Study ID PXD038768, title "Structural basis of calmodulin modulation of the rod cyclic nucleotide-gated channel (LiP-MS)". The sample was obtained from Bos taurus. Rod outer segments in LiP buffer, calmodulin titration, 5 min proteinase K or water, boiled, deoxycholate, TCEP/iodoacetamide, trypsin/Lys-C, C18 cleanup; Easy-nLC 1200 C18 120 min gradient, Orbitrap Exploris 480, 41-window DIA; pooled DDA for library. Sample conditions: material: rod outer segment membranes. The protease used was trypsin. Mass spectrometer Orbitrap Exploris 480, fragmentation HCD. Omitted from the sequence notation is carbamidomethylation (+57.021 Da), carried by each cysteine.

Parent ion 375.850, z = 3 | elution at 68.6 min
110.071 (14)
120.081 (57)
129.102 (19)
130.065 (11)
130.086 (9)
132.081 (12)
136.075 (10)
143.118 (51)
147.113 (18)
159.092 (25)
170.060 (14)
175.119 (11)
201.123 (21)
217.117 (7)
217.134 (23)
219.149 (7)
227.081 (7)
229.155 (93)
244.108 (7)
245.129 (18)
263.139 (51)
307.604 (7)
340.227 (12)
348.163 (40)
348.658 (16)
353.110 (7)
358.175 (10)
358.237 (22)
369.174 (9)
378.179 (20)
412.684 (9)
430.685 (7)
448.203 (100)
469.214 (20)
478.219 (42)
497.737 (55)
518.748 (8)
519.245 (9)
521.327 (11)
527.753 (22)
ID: unidentified
Precursor neutral mass: 1124.528 Da